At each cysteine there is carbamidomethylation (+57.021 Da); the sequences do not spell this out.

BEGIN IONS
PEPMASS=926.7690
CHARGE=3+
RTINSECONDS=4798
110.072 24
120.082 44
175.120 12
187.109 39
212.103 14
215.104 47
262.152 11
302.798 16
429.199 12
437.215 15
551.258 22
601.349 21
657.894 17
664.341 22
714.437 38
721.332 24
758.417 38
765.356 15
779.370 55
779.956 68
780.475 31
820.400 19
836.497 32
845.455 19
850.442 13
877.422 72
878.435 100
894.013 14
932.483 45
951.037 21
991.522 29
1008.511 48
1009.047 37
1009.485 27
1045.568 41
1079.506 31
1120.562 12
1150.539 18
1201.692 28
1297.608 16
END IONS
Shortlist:
* DVVDYSEENFAIVFAAMGVNMETAR [0.90]
Modifications: none
Monoisotopic mass: 2777.2677 Da
Precursor error: +6.3 ppm
Matched intensity: 28%
Cleavages seen: 9 of 24
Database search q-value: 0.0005
Fragment annotation:
120.082 F immonium
175.120 y(1)
187.109 a(2)
215.104 b(2)
429.199 b(4)
721.332 y(6)
820.400 y(7)
877.422 y(8)
1079.506 y(10)
1150.539 y(11)
1297.608 y(12)

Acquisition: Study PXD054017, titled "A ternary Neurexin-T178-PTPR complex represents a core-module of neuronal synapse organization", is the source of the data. Species listed for the study: Mus musculus and Rattus norvegicus. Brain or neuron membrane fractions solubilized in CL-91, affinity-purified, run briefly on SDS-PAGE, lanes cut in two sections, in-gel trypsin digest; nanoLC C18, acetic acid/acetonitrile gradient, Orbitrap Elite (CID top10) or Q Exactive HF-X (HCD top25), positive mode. Proteins were proteolysed with trypsin. Acquired with HCD fragmentation.